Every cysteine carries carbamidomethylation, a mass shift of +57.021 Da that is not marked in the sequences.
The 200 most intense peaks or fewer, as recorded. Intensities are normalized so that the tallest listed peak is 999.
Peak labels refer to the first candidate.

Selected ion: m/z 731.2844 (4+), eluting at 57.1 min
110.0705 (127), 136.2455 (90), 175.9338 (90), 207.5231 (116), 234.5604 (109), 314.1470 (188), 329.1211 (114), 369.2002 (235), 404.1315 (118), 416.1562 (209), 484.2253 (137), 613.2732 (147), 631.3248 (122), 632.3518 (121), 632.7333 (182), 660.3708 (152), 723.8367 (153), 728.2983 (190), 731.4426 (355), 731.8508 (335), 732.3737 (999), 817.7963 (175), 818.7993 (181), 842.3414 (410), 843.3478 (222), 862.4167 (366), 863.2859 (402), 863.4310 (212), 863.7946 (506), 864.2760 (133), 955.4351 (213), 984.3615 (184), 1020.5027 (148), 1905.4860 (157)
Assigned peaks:
110.0705 immonium H
369.2002 y3
416.1562 b3
484.2253 y4
613.2732 y5
632.7333 b9 2+
728.2983 y6
842.3414 y7
843.3478 y7 M+1
863.2859 b13 2+
863.7946 b13 2+ M+1
955.4351 y8
984.3615 b15 2+
ID: DYHVECYHCEDCGLELNDEDGHR (90%)
Molecular formula: C118H168N36O46S3
Monoisotopic mass: 2921.1076 Da
Share of listed intensity explained: 42%
Protein match: LIM domain-containing protein 1 (LIMD1, Q9UGP4)
Location: 622-644
Taxon: Homo sapiens

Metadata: Taxonomy: Homo sapiens. Experimental condition: strain: HCCLM3; material: cells; treatment: ionizing irradiation; extract: CRTC2 pull-down, tryptic digest. The protease here was trypsin. Acquisition details: instrument Orbitrap Eclipse, fragmentation HCD.